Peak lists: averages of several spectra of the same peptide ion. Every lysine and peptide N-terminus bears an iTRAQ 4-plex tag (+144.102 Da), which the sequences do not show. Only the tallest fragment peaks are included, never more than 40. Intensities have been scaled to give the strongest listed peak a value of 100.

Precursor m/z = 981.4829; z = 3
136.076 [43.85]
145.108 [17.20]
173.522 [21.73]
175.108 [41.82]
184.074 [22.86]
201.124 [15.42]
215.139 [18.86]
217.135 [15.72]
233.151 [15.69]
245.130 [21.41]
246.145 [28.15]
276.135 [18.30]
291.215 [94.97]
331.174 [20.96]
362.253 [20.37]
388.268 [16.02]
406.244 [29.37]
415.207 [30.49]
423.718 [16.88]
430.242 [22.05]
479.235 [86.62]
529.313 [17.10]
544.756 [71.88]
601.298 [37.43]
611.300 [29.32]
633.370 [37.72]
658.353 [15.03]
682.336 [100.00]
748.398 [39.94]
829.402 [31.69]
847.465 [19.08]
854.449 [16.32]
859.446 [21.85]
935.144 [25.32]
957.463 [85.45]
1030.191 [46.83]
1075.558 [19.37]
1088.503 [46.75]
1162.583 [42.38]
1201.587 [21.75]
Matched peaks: y1 (291.22); y2 (406.24); y4 (633.37); y5 (748.40); y6 (847.47); y8 (1075.56); y9 (1162.58); b4 (611.30); b5 (682.34); b6 (829.40); b7 (957.46); b8 (1088.50); b9 (1201.59); internal-LS (201.12); internal-ML-CO (217.14); internal-ML (245.13); internal-FQ (276.14); internal-MLFS (479.24); cleaved tag (145.11)
Suggested sequence: TM(ox)FAAFQMLFSTMLSNNVDNLDK
Confidence in the match: 99%
Modified residues: oxidation on M2; Intensity explained: 57%

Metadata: Sampled organism(s): Plasmodium falciparum. Fragmentation: HCD.